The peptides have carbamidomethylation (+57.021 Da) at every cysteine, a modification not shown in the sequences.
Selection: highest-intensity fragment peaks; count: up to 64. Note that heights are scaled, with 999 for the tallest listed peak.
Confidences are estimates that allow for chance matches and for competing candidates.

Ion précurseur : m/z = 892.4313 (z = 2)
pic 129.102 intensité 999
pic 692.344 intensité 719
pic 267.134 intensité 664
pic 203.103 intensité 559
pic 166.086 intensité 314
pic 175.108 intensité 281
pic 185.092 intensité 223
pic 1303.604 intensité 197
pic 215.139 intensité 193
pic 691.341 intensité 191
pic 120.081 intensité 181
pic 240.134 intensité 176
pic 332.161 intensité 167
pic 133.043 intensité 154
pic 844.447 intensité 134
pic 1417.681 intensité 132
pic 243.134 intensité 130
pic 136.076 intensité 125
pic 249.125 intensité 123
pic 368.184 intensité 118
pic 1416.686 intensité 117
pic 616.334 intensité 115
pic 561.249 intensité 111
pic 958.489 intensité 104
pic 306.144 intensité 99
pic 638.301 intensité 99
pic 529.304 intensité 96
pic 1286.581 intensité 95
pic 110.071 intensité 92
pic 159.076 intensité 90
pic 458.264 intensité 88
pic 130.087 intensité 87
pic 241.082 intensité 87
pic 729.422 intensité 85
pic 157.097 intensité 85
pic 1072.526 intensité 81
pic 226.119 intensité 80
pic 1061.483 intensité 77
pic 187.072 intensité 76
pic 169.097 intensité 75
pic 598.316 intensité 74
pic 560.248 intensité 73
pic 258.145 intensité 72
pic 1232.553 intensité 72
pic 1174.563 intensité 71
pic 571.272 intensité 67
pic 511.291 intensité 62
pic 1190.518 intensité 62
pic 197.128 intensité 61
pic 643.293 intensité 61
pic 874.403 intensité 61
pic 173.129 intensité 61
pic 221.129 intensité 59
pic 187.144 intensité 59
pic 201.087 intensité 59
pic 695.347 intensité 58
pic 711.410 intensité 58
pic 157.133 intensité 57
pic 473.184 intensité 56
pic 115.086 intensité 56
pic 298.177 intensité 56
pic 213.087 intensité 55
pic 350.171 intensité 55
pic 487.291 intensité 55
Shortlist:
1. IEKSASLDNGGCALTTF (prob. 99%)
Molecular formula: C75H122N20O28S
Explained intensity: 39%
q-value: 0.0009
Precursor neutral mass: 1782.848 Da
Residues the ladder does not order: I1-E2, K3-S4
Peak identities: 120.081 (immonium F); 133.043 (immonium C(cam)); 166.086 (y1); 215.139 (a2); 243.134 (b2); 249.125 (y2-H2O); 267.134 (y2); 350.171 (y3-H2O); 368.184 (y3); 458.264 (b4); 511.291 (b5-H2O); 529.304 (b5); 598.316 (b6-H2O); 616.334 (b6); 643.293 (b13-H2O²⁺); 711.410 (b7-H2O); 729.422 (b7); 844.447 (b8); 958.489 (b9); 1072.526 (b11); 1232.553 (b12); 1286.581 (b13-NH3); 1303.604 (b13); 1416.686 (b14); 1417.681 (b14 iso1)

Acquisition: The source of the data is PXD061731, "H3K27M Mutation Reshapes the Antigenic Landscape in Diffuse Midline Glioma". Organism(s): Homo sapiens. Cell pellets lysed in CHAPS buffer; HLA-I complexes immunoprecipitated with W6/32 on magnetic protein A beads; acid elution, C18 cleanup, stepwise acetonitrile fractions pooled into three pools; nanoLC C18 90-min gradient, Orbitrap Exploris 480 DDA, HCD. Sample details: strain: BT245; material: cells; genotype: H3K27M knockout (mutant H3F3A allele disrupted); health: diffuse midline glioma, H3K27-altered; treatment: untreated; medium: tumour stem medium; extract: HLA class I immunoprecipitation (W6/32). Digestion: none; peptides measured without protease treatment. Note that the data were acquired on Orbitrap Exploris 480 with HCD fragmentation.